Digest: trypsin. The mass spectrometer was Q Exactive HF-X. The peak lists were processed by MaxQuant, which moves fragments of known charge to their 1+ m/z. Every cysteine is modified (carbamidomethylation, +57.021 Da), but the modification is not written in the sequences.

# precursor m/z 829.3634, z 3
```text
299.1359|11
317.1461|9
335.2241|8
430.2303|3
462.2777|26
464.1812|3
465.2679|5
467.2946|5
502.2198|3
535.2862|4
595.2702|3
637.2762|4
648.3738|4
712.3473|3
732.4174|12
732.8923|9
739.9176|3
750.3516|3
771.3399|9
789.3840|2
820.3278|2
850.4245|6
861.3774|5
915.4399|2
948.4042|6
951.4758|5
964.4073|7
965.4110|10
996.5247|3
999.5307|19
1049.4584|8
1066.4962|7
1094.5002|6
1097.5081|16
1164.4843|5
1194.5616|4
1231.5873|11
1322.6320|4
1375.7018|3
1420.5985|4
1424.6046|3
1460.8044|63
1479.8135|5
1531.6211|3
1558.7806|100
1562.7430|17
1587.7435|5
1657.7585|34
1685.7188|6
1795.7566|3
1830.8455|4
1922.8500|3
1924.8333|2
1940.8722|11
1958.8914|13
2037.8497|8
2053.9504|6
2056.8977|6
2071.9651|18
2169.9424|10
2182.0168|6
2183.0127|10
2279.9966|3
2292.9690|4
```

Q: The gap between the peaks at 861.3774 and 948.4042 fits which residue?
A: Gap: 87.0268 | Match: serine (S) | Residue mass: 87.0320

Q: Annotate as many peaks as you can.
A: 335.2241 y3 | 502.2198 y4 | 861.3774 y7 | 948.4042 y8 | 1049.4584 y9 | 1164.4843 y10 | 1420.5985 y13 | 1685.7188 y15 | 964.4073 y17++ | 2169.9424 y19 | 317.1461 b3 | 430.2303 b4 | 1066.4962 b9 | 1194.5616 b11 | 1322.6320 b12 | 535.2862 y5-H3PO4 | 648.3738 y6-H3PO4 | 850.4245 y8-H3PO4 | 951.4758 y9-H3PO4 | 1531.6211 y14-NH3 | 1587.7435 y15-H3PO4 | 1795.7566 y16-H2O | 1958.8914 y18-H3PO4 | 2071.9651 y19-H3PO4 | 2279.9966 y20-H2O | 299.1359 b3-H2O

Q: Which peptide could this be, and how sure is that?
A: STQIENQHQGAQDTSDLMS(ph)PSK(+4) (98%)